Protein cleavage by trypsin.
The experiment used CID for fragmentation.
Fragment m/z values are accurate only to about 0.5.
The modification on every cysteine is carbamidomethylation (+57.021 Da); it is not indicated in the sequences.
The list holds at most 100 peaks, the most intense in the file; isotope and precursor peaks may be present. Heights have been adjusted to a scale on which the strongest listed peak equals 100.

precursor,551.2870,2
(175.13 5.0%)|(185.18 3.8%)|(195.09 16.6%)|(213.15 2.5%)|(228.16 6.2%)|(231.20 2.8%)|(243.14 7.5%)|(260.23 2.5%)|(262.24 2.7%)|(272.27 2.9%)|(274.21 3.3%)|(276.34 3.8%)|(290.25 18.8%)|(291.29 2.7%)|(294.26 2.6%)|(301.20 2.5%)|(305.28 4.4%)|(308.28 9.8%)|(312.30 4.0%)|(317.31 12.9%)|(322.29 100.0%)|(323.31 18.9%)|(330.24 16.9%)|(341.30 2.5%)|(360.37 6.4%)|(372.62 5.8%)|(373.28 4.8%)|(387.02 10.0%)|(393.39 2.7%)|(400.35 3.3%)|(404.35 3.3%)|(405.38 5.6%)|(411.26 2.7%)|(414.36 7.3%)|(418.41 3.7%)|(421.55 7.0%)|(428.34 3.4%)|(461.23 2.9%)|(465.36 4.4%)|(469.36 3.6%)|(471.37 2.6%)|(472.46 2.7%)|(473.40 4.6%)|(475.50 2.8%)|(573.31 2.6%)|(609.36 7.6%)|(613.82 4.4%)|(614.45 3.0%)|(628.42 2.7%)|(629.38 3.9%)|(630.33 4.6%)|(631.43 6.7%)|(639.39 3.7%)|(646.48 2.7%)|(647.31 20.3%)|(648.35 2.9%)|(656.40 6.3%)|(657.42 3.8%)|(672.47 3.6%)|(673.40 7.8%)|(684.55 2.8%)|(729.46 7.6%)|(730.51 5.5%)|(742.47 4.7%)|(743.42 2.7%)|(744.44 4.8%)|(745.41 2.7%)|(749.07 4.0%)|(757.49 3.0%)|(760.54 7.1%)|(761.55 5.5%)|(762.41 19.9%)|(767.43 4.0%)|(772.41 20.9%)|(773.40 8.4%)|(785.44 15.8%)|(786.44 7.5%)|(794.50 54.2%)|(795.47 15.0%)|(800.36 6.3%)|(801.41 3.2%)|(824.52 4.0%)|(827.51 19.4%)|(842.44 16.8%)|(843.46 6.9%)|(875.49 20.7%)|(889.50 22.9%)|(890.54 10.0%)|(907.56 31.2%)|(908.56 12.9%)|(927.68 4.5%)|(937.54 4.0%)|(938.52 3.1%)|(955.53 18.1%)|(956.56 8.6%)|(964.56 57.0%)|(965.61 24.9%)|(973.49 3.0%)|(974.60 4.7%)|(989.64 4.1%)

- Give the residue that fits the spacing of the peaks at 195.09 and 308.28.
  The residue mass of leucine or isoleucine (L/I) is 113.08, which matches the gap of 113.19.

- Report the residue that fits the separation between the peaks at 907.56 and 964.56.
  The residue mass of glycine (G) is 57.02, which matches the gap of 57.00.

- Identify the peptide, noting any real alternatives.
  HGIGQYEGLK
ID confidence: 0.99

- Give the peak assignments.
  b2 (195.09) | y2 (260.23) | b3-H2O (290.25) | b3 (308.28) | y3 (317.31) | y4-H2O (428.34) | y5 (609.36) | b6-NH3 (639.39) | b6 (656.40) | b7-H2O (767.43) | b7 (785.44) | b7 M+1 (786.44) | y7 (794.50) | y7 M+1 (795.47) | b8-H2O (824.52) | b8 (842.44) | b8 M+1 (843.46) | y8-H2O (889.50) | y8 (907.56) | y8 M+1 (908.56) | b9-H2O (937.54) | b9 (955.53) | b9 M+1 (956.56) | y9 (964.56) | y9 M+1 (965.61)